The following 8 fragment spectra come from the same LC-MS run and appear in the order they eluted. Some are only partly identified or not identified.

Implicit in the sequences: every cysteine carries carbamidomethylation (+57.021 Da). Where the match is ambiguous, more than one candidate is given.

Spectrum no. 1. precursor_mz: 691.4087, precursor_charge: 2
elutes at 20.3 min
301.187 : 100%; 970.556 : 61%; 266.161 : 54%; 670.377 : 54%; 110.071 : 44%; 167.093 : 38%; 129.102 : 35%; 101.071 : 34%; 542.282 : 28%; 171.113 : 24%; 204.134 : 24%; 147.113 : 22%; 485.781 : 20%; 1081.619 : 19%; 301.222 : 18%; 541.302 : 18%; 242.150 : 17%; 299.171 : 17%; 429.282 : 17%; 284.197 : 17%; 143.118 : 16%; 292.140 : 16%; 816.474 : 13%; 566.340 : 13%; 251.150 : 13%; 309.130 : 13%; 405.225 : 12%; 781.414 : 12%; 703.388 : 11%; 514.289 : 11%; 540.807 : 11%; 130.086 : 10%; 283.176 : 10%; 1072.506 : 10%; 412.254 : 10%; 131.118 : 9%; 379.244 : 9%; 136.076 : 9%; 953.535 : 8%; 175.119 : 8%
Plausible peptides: {"IGIQPGHIHKPGK": "99%"}
Matched peaks: y1 at 147.113, y2 at 204.134, y3 at 301.187, y4 at 429.282, y9 at 970.556, y9^2+ at 485.781, b2 at 171.113, b3 at 284.197, b4 at 412.254, b7 at 703.388, b8 at 816.474, b9 at 953.535, b10 at 1081.619, y1-H2O at 129.102, y1-NH3 at 130.086, y3-H2O at 283.176, y10-NH3^2+ at 541.302, a2 at 143.118, internal IQ at 242.150, internal HI at 251.150, internal HK at 266.161, internal PGH at 292.140, internal GIQ at 299.171, internal IHK at 379.244, internal PGHI at 405.225, internal PGHIH at 542.282, internal PGHIHK at 670.377, Imm-Q at 101.071, Imm-H at 110.071

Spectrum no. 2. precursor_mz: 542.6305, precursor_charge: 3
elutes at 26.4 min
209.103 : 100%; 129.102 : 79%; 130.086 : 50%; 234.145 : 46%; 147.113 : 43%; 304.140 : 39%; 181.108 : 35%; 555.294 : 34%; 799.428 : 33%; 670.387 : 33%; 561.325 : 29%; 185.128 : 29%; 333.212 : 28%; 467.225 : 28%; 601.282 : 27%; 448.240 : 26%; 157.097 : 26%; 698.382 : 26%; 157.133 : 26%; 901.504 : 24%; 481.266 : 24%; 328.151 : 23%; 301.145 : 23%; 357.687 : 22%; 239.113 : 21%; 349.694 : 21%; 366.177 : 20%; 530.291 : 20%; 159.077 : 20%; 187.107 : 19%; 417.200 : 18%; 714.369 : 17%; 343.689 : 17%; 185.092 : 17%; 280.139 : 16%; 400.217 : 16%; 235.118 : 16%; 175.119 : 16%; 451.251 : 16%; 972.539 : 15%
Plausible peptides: {"SPHAHALITHLDVSK": "99%"}
Matched peaks: y1 at 147.113, y2 at 234.145, y3 at 333.212, y4 at 448.240, y5 at 561.325, y6 at 698.382, y6^2+ at 349.694, y7 at 799.428, y7^2+ at 400.217, y13^3+ at 481.266, b2 at 185.092, b6 at 601.282, b6^2+ at 301.145, b7 at 714.369, b7^2+ at 357.687, y1-H2O at 129.102, y1-NH3 at 130.086, b3-H2O at 304.140, a2 at 157.097, internal AL-CO at 157.133, internal HA-CO at 181.108, internal AL at 185.128, internal VS at 187.107, internal HA at 209.103, internal PH at 235.118, internal TH at 239.113, internal AHA at 280.139, internal HLD at 366.177, internal HAHA at 417.200, internal THLD at 467.225

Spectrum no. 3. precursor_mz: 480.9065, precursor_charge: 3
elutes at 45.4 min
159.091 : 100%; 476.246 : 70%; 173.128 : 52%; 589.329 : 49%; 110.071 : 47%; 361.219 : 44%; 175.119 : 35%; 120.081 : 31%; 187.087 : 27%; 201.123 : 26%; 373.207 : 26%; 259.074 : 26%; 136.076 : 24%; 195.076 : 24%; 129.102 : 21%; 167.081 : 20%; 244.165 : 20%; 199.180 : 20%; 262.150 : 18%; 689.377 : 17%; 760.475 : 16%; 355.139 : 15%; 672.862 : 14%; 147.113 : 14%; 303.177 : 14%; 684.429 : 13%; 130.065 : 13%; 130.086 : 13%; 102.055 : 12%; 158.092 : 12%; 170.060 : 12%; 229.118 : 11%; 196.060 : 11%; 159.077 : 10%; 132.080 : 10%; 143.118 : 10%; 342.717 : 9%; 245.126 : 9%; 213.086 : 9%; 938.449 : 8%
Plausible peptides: {"EM[Oxidation]LLDAIEHPEK": "75%", "DTGFETSLDLVSR isolated at M+1": "5%"}
Another sequence also explains some of the peaks.
Matched peaks, taking the likeliest candidate: y1 at 147.113, y3 at 373.207, y8 at 938.449, y1-H2O at 129.102, y1-NH3 at 130.086, b2-CH4SO at 213.086, b2-H2O at 259.074, a1 at 102.055, Imm-H at 110.071

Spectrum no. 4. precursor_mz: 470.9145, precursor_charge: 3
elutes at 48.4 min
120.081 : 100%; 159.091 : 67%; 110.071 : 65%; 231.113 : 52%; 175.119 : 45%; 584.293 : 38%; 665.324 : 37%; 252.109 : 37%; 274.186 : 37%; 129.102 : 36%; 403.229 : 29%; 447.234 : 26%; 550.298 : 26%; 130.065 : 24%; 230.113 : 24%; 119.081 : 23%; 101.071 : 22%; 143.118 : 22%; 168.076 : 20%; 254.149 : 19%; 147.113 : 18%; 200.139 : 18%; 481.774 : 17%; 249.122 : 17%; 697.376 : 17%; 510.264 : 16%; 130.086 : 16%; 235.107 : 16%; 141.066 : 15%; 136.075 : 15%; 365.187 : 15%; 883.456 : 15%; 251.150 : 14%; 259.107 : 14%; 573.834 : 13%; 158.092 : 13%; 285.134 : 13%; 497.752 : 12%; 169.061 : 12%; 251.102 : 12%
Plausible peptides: {"QGITQWIHNWK": "99%"}
Matched peaks: y1 at 147.113, y3 at 447.234, y4 at 584.293, y5 at 697.376, y6 at 883.456, y1-H2O at 129.102, y1-NH3 at 130.086, y7-NH3^2+ at 497.752, b2-H2O at 168.076, b2-NH3 at 169.061, b5-H2O at 510.264, a1 at 101.071, a2 at 158.092, Imm-H at 110.071, Imm-W at 159.091

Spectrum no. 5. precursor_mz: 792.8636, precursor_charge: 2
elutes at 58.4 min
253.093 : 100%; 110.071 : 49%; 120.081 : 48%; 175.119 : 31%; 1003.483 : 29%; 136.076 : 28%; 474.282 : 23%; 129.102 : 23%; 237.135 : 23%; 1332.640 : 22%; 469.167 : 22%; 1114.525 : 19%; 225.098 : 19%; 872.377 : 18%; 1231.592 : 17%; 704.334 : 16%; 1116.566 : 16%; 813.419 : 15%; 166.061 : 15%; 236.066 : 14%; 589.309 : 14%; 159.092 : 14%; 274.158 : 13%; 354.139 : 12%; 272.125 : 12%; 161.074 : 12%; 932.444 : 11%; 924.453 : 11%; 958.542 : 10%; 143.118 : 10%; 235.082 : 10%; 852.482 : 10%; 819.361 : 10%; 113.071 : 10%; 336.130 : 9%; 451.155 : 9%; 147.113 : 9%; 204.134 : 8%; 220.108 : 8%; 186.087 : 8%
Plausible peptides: {"DHTDIAIDDDLWR": "90%"}
Matched peaks: y1 at 175.119, y3 at 474.282, y4 at 589.309, y5 at 704.334, y6 at 819.361, y7 at 932.444, y8 at 1003.483, y9 at 1116.566, y10 at 1231.592, y11 at 1332.640, b2 at 253.093, b3 at 354.139, b4 at 469.167, b2-H2O at 235.082, b3-H2O at 336.130, b4-H2O at 451.155, a2 at 225.098, Imm-H at 110.071, Imm-W at 159.092

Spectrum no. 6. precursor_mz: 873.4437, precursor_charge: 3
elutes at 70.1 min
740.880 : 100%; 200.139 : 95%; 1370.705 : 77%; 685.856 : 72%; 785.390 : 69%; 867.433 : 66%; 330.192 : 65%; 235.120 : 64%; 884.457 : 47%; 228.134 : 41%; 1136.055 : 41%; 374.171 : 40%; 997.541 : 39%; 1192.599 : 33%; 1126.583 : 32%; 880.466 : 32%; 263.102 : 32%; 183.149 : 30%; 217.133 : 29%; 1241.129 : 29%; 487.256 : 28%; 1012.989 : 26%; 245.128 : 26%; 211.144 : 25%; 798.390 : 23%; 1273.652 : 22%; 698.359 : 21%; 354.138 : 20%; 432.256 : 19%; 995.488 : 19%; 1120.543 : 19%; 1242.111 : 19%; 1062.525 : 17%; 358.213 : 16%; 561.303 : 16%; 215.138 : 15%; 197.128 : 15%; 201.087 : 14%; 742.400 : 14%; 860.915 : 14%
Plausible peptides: {"HPLFVTNVDDTRLDDIAAWTYR": "90%"}
Matched peaks: y7 at 880.466, y8 at 995.488, y12^2+ at 740.880, y13^2+ at 798.390, y17^2+ at 1012.989, y18^2+ at 1062.525, y19^2+ at 1136.055, y20^2+ at 1192.599, y21^2+ at 1241.129, b2 at 235.120, b12^2+ at 698.359, b3-H2O at 330.192, b10-H2O at 1120.543, b15-H2O^2+ at 860.915, p-H2O^3+ at 867.433, internal PL-CO at 183.149, internal PL at 211.144, internal PLF at 358.213

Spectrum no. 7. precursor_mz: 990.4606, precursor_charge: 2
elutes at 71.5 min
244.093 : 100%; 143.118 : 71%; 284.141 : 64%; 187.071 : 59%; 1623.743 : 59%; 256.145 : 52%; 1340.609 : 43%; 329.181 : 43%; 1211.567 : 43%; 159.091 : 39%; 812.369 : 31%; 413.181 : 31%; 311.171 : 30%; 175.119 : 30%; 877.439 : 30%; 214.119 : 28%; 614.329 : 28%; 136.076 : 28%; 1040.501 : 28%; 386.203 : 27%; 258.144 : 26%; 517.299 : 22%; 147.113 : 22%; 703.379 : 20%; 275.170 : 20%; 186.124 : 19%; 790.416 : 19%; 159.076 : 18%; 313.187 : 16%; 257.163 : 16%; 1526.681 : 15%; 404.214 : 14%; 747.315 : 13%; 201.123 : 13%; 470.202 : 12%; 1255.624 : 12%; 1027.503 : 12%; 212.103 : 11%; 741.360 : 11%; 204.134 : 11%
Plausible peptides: {"GEGIPWEGNYSSWLEQK": "99%"}
Matched peaks: y1 at 147.113, y2 at 275.170, y3 at 404.214, y4 at 517.299, y5 at 703.379, y6 at 790.416, y7 at 877.439, y8 at 1040.501, y10 at 1211.567, y11 at 1340.609, y12 at 1526.681, y13 at 1623.743, y13^2+ at 812.369, b2 at 187.071, b3 at 244.093, y2-NH3 at 258.144, y3-H2O at 386.203, a2 at 159.076, internal PW-CO at 256.145, internal PW at 284.141, internal PWE at 413.181, internal PWEG at 470.202, Imm-Y at 136.076, Imm-W at 159.091

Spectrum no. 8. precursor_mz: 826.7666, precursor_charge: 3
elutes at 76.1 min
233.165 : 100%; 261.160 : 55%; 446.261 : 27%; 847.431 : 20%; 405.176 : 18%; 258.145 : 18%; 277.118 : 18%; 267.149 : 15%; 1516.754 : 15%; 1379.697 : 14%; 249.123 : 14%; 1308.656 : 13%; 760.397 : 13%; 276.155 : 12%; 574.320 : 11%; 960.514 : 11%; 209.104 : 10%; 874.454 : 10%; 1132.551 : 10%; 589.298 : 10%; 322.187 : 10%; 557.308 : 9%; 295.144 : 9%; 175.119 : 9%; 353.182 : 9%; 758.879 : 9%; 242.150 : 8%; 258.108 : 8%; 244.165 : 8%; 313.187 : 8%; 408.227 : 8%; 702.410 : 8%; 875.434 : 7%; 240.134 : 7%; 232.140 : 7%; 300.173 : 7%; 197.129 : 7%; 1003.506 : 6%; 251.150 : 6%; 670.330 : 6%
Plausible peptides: {"IFFEQLAIHAGYQLSWQGIEK": "99%"}
Matched peaks: y2 at 276.155, y4 at 446.261, y5 at 574.320, y6 at 760.397, y7 at 847.431, y8 at 960.514, y11 at 1308.656, y12 at 1379.697, y13 at 1516.754, y13^2+ at 758.879, b2 at 261.160, b3 at 408.227, y2-H2O at 258.145, a2 at 233.165, internal HA at 209.104, internal QL at 242.150, internal FE-CO at 249.123, internal IH at 251.150, internal EQ at 258.108, internal FF-CO at 267.149, internal FE at 277.118, internal FF at 295.144, internal QLA at 313.187, internal AIH at 322.187, internal FEQ at 405.176

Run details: Sample: Escherichia coli. The proteins had been digested by trypsin. Fragmentation was carried out by HCD, with Q Exactive as the instrument.